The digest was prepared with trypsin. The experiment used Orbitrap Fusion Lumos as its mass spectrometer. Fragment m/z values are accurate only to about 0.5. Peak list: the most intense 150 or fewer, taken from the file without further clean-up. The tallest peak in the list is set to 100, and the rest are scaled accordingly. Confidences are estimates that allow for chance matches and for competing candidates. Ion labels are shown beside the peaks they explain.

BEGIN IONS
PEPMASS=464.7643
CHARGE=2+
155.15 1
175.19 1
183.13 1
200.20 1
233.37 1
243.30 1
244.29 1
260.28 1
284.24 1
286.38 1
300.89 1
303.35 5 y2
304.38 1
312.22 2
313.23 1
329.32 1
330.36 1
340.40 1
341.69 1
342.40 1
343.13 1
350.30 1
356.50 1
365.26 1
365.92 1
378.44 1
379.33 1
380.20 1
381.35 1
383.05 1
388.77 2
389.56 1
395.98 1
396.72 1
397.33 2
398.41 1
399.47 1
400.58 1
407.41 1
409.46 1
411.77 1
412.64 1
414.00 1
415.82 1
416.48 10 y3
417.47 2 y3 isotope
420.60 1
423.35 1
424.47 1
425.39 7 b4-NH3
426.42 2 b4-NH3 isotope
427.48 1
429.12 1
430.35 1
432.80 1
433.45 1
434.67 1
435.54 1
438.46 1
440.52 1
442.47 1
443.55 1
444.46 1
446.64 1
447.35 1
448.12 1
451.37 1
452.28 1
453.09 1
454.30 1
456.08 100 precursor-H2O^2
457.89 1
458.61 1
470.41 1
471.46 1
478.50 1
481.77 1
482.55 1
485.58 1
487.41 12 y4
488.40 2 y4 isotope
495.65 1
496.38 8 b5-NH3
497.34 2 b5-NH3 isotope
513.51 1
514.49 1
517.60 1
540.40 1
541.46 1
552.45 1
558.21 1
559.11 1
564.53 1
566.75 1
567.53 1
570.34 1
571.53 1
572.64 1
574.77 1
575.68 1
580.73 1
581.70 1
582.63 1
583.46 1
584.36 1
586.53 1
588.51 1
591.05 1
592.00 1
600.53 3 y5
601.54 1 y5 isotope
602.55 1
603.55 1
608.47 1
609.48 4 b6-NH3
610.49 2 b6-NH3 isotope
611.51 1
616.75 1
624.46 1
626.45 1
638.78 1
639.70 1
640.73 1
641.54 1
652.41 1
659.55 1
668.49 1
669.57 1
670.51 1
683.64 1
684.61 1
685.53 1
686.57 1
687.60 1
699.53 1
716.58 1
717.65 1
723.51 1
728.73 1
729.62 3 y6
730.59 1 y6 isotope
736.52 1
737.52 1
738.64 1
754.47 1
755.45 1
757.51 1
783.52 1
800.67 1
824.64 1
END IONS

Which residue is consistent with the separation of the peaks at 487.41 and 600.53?
Measured gap 113.12 versus residue mass 113.08: a match to leucine or isoleucine (L/I).

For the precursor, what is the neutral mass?
927.514 Da, which is the difference m/z − 1.00728 multiplied by 2.

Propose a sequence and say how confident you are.
QAELALQR - 0.99